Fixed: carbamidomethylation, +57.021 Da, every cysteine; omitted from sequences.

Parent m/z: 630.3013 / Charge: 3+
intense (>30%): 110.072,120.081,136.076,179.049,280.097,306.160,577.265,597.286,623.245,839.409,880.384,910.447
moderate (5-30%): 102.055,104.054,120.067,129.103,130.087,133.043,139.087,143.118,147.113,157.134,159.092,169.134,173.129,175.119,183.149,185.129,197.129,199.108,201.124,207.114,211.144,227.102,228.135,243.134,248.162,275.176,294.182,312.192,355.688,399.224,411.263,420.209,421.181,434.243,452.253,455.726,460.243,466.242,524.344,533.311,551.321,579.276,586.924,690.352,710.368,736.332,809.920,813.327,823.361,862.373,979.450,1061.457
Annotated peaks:
175.119  y(1)
306.160  y(2)
421.181  y(3)
623.245  y(5)
736.332  y(6)
823.361  y(7)
880.384  y(8)
979.450  y(9)
466.242  b(4)
597.286  b(5)
710.368  b(6)
355.688  b(6)^2
839.409  b(7)
420.209  b(7)^2
910.447  b(8)
455.726  b(8)^2
862.373  y(8)-18
579.276  b(5)-18
173.129  int SL-28
201.124  int SL
228.135  int VQ
243.134  int LE
102.055  imm E
104.054  imm M
110.072  imm H
Likeliest peptide: HVQTMLEAVGSLSDDMR
ID confidence: 99%
Modifications: none
Formula: C77H129N23O28S2
Calculated mass: 1887.8819 Da
Precursor error: +0.1 ppm
Share of listed intensity explained: 47%
Bond coverage: 12 of 16
Source protein: RRP12-like protein (RRP12, Q5ZKD5)
Position in protein: 984-1000
Organism: Gallus gallus
Precursor neutral mass: 1887.882 Da

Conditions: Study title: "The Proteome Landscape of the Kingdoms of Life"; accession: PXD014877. Conditions of this sample: organism: Gallus gallus; fraction: high-pH fraction 7. The digesting enzyme was trypsin. Instrument and fragmentation method: Q Exactive, HCD.